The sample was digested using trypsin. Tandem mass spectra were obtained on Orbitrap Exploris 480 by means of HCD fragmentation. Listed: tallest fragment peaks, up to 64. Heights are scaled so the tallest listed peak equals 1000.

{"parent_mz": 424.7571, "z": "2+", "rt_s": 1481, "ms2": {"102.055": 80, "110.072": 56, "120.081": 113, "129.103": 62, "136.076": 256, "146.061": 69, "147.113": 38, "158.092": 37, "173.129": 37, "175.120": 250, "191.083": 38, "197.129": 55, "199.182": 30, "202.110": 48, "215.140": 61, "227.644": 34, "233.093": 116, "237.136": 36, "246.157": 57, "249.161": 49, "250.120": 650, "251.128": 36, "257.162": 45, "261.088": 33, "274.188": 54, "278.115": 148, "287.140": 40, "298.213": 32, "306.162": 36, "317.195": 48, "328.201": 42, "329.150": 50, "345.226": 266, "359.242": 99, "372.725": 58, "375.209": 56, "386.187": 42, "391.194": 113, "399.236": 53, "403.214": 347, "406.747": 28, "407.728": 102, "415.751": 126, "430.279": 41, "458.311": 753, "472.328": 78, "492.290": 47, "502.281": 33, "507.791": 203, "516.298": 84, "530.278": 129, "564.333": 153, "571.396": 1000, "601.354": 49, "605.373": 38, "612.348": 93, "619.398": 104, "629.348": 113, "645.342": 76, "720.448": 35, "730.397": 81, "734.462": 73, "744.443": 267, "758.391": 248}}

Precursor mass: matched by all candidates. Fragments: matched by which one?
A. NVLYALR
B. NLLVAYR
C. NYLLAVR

C
The counts of b and y ions that match are 3 for A, 2 for B and 7 for C.

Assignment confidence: 0.99
Peak annotations: y5 = 571.396 | y4 = 458.311 | a2 = 250.120 | y3 = 345.226 | imm(Y) = 136.076 | y1 = 175.120 | b2 = 278.115 | precursor-H2O²⁺ = 415.751 | y6 = 734.462 | y2 = 274.188 | y2-NH3 = 257.162 | y3-NH3 = 328.201 | y1-NH3 = 158.092 | b2-NH3 = 261.088 | int. LLA = 298.213